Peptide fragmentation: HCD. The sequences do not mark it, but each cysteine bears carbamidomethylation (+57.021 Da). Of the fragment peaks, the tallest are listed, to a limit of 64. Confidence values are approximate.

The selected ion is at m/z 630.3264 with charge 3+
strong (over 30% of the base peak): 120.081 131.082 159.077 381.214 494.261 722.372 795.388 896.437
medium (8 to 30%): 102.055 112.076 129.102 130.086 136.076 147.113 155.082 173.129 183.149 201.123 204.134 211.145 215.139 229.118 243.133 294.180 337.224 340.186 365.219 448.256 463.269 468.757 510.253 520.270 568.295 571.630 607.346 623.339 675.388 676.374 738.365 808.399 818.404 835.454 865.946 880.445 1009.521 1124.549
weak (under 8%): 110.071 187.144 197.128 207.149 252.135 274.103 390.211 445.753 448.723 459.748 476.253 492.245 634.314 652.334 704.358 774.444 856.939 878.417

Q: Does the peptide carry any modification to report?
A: No modification to report.

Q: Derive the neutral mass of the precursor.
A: Neutral mass = 3 × (m/z − 1.00728) = 1887.957 Da.

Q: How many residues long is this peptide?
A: A total of 18 residues.

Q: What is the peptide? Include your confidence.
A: SAPGPLELDLTGDLESFK
Probability: 0.99

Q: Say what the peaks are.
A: 795.388 [y7], 896.437 [y8], 131.082 [a2], 494.261 [internal PGPLE], 159.077 [b2], 381.214 [y3], 120.081 [immonium F], 147.113 [y1], 623.339 [y5], 229.118 [internal LD], 738.365 [y6], 201.123 [internal LD-CO], 129.102 [y1-H2O], 607.346 [internal PGPLEL], 365.219 [internal PGPL], 510.253 [y4], 155.082 [internal PG], 865.946 [y16^2], 1009.521 [y9], 1124.549 [y10], 102.055 [immonium E], 294.180 [y2], 130.086 [y1-NH3], 880.445 [b9], 211.145 [internal PL], 183.149 [internal PL-CO], 568.295 [internal PLELD], 243.133 [internal LE], 215.139 [internal LT], 340.186 [internal PLE], 448.723 [y8^2], 652.334 [b7], 274.103 [internal TGD], 492.245 [y4-H2O], 187.144 [internal LT-CO], 252.135 [internal PGP], 197.128 [internal LT-H2O], 634.314 [b7-H2O], 856.939 [y16-H2O^2]

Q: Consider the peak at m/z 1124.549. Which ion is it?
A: The peak at m/z 1124.549 is y10: the last 10 residues (DLTGDLESFK), charge 1+.